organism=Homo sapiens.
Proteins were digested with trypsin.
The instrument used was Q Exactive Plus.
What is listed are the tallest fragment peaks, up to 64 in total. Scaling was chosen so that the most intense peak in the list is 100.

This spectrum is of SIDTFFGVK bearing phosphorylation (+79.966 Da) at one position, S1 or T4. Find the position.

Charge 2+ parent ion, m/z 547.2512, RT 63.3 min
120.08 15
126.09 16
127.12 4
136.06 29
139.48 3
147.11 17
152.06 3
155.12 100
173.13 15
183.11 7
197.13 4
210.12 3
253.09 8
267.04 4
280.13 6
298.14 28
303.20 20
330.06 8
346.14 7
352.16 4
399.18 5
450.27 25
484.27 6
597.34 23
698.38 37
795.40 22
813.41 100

Evidence: y6 at 698.38 and y7 at 813.41. Fits S1. Does not fit T4. So it is S1: S[+79.9663]IDTFFGVK.

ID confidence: 99%
Peak labels: 147.11 is y1, 303.20 is y3, 450.27 is y4, 597.34 is y5, 698.38 is y6, 813.41 is y7, 795.40 is y7-H2O, 183.11 is b2-H3PO4, 298.14 is b3-H3PO4, 399.18 is b4-H3PO4, 253.09 is a2, 352.16 is internal FFG, 120.08 is imm(F)